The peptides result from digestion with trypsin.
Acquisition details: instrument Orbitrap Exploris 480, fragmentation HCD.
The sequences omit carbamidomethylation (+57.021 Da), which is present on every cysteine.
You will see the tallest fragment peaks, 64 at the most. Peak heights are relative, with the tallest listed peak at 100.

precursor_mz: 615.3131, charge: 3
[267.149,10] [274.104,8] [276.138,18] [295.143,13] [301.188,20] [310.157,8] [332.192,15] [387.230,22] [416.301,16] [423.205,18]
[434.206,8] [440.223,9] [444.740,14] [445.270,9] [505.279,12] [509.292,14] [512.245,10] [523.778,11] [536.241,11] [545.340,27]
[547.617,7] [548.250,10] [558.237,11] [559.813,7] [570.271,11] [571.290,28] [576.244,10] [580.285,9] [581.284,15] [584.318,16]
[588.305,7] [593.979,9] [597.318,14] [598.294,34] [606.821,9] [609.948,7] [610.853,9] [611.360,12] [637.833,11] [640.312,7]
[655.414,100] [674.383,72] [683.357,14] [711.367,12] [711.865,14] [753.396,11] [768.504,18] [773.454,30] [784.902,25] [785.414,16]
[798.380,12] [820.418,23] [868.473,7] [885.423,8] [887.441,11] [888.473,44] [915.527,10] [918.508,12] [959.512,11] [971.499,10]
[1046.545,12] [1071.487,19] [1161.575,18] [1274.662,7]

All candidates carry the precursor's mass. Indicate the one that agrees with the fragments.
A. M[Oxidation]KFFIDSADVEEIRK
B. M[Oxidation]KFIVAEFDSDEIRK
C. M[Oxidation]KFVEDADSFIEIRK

Best fit: A
How many b and y ions match? 24 for A, 6 for B and 7 for C.

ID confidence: 99%
Identified fragments: 267.149 (internal FF-28), 274.104 (internal DSA), 276.138 (b2), 295.143 (internal FF), 387.230 (y6^2+), 416.301 (y3), 423.205 (b3), 434.206 (b7-18^2+), 444.740 (y7^2+), 523.778 (y9^2+), 536.241 (b9^2+), 545.340 (y4), 570.271 (b4), 581.284 (y10^2+), 593.979 (precursor-64^3+), 637.833 (y11^2+), 674.383 (y5), 683.357 (b5), 711.367 (y12^2+), 711.865 (y12^2+ iso1), 773.454 (y6), 784.902 (y13^2+), 798.380 (b6), 885.423 (b7), 888.473 (y7), 959.512 (y8), 1046.545 (y9), 1071.487 (b9), 1161.575 (y10), 1274.662 (y11)